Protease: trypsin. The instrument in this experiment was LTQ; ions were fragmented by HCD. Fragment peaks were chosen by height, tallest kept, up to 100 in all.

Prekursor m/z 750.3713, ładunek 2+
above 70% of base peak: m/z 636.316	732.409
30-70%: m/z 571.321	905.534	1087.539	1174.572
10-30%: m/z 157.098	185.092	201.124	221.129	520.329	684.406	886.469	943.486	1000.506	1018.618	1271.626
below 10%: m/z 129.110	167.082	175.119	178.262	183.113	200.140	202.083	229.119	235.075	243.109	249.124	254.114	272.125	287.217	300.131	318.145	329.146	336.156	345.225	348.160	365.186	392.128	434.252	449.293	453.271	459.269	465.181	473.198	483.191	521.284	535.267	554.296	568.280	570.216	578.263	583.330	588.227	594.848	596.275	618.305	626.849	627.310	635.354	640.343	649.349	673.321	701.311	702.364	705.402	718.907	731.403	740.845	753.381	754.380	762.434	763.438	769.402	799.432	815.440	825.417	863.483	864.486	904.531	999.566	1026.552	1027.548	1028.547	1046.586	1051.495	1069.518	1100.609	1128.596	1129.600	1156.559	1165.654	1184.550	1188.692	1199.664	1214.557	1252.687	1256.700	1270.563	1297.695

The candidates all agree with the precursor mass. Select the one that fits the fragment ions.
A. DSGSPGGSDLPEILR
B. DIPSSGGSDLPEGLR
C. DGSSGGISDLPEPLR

Choose B, DIPSSGGSDLPEGLR. Matches (b and y ions) = 4 for A, 14 for B and 1 for C.

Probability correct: 0.99
Ion assignments: 157.098 = PS-28 internal, 167.082 = PS-18 internal, 175.119 = y1, 185.092 = PS internal, 201.124 = a2, 202.083 = SGG internal, 229.119 = b2, 254.114 = PSS-18 internal, 272.125 = PSS internal, 329.146 = PSSG internal, 345.225 = y3, 473.198 = PSSGGS internal, 535.267 = y11-18^2, 554.296 = y5-17, 571.321 = y5, 627.310 = y13-18^2, 636.316 = y13^2, 673.321 = a8, 684.406 = y6, 701.311 = b8, 799.432 = y7, 886.469 = y8, 943.486 = y9, 1000.506 = y10, 1087.539 = y11, 1156.559 = y12-18, 1174.572 = y12, 1271.626 = y13